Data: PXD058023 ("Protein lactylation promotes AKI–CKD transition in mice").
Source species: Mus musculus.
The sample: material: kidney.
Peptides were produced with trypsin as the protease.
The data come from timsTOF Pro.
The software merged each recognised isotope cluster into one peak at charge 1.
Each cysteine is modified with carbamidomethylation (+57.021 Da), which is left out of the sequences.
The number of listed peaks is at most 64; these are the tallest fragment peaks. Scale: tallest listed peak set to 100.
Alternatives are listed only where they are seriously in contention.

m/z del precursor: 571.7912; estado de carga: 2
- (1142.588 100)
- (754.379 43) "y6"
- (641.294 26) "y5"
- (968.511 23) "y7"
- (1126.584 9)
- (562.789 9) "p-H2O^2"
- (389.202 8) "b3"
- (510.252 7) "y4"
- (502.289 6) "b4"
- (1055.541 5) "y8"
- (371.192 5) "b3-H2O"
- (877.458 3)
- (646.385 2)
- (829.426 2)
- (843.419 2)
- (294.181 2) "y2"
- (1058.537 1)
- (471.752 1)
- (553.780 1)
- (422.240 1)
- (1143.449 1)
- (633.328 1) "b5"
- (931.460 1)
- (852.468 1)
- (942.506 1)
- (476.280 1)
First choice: SSK[+86.0368]IMESFK [90%]
Formula: C50H83N11O17S; Monoisotopic mass: 1141.5689 Da; Cleavages seen: 6 of 8